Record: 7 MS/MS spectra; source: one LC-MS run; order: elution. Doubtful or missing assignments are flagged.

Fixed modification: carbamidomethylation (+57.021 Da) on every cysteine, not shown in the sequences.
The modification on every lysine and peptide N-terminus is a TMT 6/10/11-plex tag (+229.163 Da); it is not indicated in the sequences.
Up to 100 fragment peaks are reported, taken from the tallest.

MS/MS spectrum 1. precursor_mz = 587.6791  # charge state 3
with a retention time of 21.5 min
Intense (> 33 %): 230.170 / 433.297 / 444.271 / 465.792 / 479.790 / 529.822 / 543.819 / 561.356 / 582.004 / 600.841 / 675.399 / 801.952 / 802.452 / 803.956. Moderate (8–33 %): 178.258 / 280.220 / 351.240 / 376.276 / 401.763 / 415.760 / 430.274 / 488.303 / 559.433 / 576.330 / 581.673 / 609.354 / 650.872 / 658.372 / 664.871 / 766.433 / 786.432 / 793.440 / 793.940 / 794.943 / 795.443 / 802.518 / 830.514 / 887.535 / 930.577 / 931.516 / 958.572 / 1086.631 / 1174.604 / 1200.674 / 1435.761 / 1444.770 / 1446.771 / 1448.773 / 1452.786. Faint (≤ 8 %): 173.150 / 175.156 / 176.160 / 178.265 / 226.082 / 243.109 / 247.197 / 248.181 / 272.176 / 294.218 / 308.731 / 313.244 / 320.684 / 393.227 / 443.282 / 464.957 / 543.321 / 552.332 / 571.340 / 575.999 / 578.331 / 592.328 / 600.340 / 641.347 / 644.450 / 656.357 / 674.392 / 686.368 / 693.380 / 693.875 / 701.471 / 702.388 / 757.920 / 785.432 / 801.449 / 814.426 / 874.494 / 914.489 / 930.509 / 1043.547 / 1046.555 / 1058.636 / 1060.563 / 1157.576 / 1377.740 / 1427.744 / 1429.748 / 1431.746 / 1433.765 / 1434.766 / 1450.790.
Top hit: KGGEGAQNQGK
Est. probability: 0.99
Monoisotopic mass: 1760.0149 Da
Precursor mass error: +0.3 ppm
Matched peaks:
376.276  y1+
433.297  y2+
561.356  y3+
675.399  y4+
874.494  y6+
931.516  y7+
1060.563  y8+
1174.604  y10+
294.218  b1++
644.450  b2+
701.471  b3+
351.240  b3++
830.514  b4+
415.760  b4++
887.535  b5+
444.271  b5++
958.572  b6+
479.790  b6++
1086.631  b7+
543.819  b7++
1200.674  b8+
600.841  b8++
664.871  b9++
693.380  b10++
658.372  y4-NH3+
786.432  y5-NH3+
914.489  y7-NH3+
1157.576  y10-NH3+
592.328  b8-NH3++
656.357  b9-NH3++
559.433  a1+
802.518  a4+
930.577  a6+
1058.636  a7+
581.673  parent-H2O+++
582.004  parent-NH3+++
243.109  int QN
230.170  tag ion

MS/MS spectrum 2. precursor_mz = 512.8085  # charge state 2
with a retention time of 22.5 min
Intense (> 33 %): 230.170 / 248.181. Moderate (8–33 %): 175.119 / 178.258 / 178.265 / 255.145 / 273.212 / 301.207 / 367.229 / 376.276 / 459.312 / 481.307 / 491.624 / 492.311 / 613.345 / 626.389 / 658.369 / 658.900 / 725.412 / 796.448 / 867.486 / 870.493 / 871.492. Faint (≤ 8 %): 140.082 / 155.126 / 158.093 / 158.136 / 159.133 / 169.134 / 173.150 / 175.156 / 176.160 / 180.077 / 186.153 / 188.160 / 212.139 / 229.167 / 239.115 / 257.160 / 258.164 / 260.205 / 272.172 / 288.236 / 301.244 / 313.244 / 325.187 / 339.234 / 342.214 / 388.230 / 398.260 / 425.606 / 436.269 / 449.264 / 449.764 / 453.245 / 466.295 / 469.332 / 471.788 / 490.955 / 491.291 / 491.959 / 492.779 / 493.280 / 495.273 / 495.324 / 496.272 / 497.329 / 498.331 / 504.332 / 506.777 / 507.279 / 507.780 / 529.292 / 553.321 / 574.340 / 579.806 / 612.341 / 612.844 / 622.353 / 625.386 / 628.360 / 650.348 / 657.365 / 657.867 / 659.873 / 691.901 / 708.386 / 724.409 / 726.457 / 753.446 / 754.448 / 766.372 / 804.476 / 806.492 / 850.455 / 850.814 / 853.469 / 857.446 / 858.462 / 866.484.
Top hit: APVQQPR
Est. probability: 0.90
Monoisotopic mass: 1023.6028 Da
Precursor mass error: -0.4 ppm
Organism: Cricetulus griseus
Matched peaks:
175.119  y1+
272.172  y2+
724.409  y6+
301.207  b1+
398.260  b2+
497.329  b3+
625.386  b4+
753.446  b5+
158.093  y1-NH3+
255.145  y2-NH3+
273.212  a1+
469.332  a3+
230.170  tag ion

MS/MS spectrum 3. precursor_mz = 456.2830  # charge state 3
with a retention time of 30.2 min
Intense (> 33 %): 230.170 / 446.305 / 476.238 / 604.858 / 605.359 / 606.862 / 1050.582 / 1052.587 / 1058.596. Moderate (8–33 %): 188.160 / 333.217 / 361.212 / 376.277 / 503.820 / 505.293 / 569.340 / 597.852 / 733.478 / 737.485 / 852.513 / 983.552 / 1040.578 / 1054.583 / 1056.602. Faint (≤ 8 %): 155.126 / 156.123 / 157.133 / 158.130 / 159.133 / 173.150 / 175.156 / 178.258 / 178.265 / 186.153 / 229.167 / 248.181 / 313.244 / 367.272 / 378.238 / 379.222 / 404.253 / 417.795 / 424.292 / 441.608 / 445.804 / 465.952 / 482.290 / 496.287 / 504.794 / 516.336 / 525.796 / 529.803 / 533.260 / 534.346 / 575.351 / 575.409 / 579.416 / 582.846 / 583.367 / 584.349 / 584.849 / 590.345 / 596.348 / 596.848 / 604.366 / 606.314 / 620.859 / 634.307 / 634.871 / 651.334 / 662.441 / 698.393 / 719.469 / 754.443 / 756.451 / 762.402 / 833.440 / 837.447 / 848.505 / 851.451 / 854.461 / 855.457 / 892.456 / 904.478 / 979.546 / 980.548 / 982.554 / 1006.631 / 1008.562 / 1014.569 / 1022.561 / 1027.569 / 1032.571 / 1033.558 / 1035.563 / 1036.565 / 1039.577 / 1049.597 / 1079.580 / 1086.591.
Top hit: MDKFVIR
Est. probability: 0.75
Matched peaks:
534.346  y4+
446.305  y5++
1006.631  y6+
503.820  y6++
361.212  b1+
476.238  b2+
980.548  b4+
516.336  y4-H2O+
333.217  a1+
230.170  tag ion

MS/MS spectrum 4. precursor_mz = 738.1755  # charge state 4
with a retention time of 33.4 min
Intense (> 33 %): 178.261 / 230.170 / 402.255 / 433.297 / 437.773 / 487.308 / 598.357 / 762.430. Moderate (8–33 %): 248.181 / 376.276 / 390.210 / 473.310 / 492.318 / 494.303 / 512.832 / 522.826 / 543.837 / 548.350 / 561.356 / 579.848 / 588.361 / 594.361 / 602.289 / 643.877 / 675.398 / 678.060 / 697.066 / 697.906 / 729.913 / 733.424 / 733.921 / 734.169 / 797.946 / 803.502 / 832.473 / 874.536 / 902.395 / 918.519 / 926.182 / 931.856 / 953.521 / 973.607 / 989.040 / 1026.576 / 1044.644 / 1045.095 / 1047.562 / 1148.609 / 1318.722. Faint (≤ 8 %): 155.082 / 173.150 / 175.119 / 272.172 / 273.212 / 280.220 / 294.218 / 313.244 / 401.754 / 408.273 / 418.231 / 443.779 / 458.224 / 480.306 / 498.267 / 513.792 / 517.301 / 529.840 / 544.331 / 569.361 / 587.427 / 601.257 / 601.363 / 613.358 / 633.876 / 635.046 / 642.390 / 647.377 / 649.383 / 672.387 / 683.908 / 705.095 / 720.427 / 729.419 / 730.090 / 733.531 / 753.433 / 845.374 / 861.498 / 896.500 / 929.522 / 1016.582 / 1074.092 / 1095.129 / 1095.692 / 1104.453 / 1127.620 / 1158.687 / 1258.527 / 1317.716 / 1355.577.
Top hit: KTDAVANQGTKTEGVSNQGK
Est. probability: 0.99
Monoisotopic mass: 2948.6702 Da
Precursor mass error: +0.9 ppm
Matched peaks:
376.276  y1+
433.297  y2+
561.356  y3+
675.398  y4+
762.430  y5+
861.498  y6+
918.519  y7+
1047.562  y8+
1148.609  y9+
753.433  y10++
832.473  y12++
896.500  y13++
953.521  y14++
989.040  y15++
1074.092  y17++
587.427  b1+
294.218  b1++
803.502  b3+
402.255  b3++
874.536  b4+
437.773  b4++
973.607  b5+
487.308  b5++
1044.644  b6+
522.826  b6++
1158.687  b7+
579.848  b7++
643.877  b8++
672.387  b9++
601.363  b11+++
635.046  b12+++
1016.582  b13++
678.060  b13+++
1045.095  b14++
697.066  b14+++
730.090  b15+++
544.331  y3-NH3+
733.921  parent-NH3++++
230.170  tag ion
734.169  parent-NH3++++ iso1

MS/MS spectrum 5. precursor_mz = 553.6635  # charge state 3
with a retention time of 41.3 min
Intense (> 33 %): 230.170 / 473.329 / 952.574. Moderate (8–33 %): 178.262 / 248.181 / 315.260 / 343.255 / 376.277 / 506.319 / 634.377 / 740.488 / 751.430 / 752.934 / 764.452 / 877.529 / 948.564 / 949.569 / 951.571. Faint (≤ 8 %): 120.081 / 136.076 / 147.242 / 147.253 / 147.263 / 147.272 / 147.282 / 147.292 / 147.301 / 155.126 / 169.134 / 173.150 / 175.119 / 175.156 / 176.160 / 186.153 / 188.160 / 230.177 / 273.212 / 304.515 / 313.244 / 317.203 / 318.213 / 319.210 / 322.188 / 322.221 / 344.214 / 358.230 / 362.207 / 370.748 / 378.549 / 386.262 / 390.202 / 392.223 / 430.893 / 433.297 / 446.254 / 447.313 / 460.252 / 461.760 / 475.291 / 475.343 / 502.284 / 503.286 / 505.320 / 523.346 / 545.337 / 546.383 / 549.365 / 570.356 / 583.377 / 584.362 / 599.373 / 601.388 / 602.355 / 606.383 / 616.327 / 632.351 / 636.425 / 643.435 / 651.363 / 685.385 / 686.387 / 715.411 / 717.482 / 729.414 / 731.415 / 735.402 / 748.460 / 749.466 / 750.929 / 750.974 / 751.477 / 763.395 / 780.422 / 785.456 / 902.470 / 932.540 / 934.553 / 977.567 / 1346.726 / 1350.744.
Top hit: NTGNFRPPVAK
Est. probability: 0.90
Monoisotopic mass: 1657.9670 Da
Precursor mass error: +1.0 ppm
Matched peaks:
376.277  y1+
447.313  y2+
546.383  y3+
643.435  y4+
322.221  y4++
740.488  y5+
370.748  y5++
344.214  b1+
502.284  b3+
616.327  b4+
763.395  b5+
460.252  b6++
902.470  b6-NH3+
735.402  a5+
120.081  immonium F
230.170  tag ion

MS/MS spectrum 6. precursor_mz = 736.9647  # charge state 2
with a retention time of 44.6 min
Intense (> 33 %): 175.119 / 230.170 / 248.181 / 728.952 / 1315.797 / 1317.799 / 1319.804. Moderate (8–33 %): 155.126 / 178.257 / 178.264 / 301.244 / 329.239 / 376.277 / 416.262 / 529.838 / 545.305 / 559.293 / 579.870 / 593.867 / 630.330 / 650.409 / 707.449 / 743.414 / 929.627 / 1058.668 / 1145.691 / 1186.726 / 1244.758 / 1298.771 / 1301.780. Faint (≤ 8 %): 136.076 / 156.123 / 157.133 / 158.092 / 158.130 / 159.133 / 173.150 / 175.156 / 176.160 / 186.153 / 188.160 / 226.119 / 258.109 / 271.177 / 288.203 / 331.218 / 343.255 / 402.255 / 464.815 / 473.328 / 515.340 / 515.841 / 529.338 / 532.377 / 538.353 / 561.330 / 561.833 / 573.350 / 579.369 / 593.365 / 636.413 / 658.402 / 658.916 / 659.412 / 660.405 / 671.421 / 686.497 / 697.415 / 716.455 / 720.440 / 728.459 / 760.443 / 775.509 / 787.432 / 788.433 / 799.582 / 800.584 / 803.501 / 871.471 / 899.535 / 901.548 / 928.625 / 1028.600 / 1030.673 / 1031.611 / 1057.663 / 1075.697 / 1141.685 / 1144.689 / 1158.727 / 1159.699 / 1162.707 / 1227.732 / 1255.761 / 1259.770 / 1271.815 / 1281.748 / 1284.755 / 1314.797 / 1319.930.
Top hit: VKLEEQLR
Est. probability: 0.90
Monoisotopic mass: 1471.9128 Da
Precursor mass error: +1.4 ppm
Matched peaks:
175.119  y1+
288.203  y2+
416.262  y3+
545.305  y4+
787.432  y6+
1144.689  y7+
329.239  b1+
686.497  b2+
799.582  b3+
928.625  b4+
464.815  b4++
1057.663  b5+
529.338  b5++
593.365  b6++
158.092  y1-NH3+
271.177  y2-NH3+
301.244  a1+
230.170  tag ion
800.584  b3+ iso1

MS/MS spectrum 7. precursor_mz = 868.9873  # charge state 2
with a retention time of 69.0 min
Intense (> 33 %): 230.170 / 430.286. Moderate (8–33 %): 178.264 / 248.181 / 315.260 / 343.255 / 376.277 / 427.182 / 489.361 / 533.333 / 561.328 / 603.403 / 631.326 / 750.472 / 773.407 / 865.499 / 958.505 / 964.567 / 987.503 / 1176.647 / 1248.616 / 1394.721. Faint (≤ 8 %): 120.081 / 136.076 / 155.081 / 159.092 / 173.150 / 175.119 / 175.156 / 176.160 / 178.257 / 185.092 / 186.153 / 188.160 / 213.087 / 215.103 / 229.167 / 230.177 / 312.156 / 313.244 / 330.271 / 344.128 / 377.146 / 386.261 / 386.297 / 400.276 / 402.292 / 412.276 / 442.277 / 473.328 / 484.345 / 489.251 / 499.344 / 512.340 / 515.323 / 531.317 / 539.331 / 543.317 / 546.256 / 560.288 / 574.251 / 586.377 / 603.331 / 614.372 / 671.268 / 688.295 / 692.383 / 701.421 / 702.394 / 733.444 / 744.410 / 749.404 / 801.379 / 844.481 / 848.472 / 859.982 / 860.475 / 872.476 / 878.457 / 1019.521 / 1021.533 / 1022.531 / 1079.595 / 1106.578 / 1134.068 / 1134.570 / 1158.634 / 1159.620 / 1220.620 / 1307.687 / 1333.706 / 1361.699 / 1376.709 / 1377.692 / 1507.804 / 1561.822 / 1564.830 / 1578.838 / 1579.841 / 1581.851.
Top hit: ISMPDVDFNLK
Est. probability: 0.99
Monoisotopic mass: 1735.9584 Da
Precursor mass error: +0.9 ppm
Organism: Cricetulus griseus
Matched peaks:
376.277  y1+
489.361  y2+
603.403  y3+
750.472  y4+
865.499  y5+
964.567  y6+
1079.595  y7+
1176.647  y8+
1307.687  y9+
1394.721  y10+
343.255  b1+
430.286  b2+
561.328  b3+
773.407  b5+
872.476  b6+
987.503  b7+
1134.570  b8+
1248.616  b9+
1361.699  b10+
586.377  y3-NH3+
733.444  y4-NH3+
848.472  y5-NH3+
1158.634  y8-H2O+
1159.620  y8-NH3+
1376.709  y10-H2O+
1377.692  y10-NH3+
412.276  b2-H2O+
543.317  b3-H2O+
315.260  a1+
402.292  a2+
533.333  a3+
844.481  a6+
1106.578  a8+
1220.620  a9+
1333.706  a10+
859.982  parent-H2O++
860.475  parent-NH3++
185.092  int PD-CO
213.087  int PD
215.103  int DV
312.156  int PDV
344.128  int MPD
377.146  int DFN
427.182  int PDVD
574.251  int PDVDF
688.295  int PDVDFN
120.081  immonium F
230.170  tag ion

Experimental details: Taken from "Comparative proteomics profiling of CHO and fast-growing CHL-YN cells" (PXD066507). The sample under study is from Cricetulus griseus. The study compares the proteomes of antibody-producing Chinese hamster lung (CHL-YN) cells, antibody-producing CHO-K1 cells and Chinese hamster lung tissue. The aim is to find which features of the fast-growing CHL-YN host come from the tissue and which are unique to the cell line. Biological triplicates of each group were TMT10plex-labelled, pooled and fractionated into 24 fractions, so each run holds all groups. RIPA lysis, DTT/iodoacetamide, SP3 cleanup, on-bead trypsin digestion, TMT10plex labelling, pooling, basic reversed-phase fractionation into 24 fractions; nanoLC C18 90 min gradient, Orbitrap Fusion Lumos, data-dependent top-15 HCD MS2. The sample: tmt channels: CHO-K1-IgG cells, CHL-YN-IgG cells, lung tissue (triplicates); fraction: 12. Digest: trypsin. Acquisition details: instrument Orbitrap Fusion Lumos, fragmentation HCD.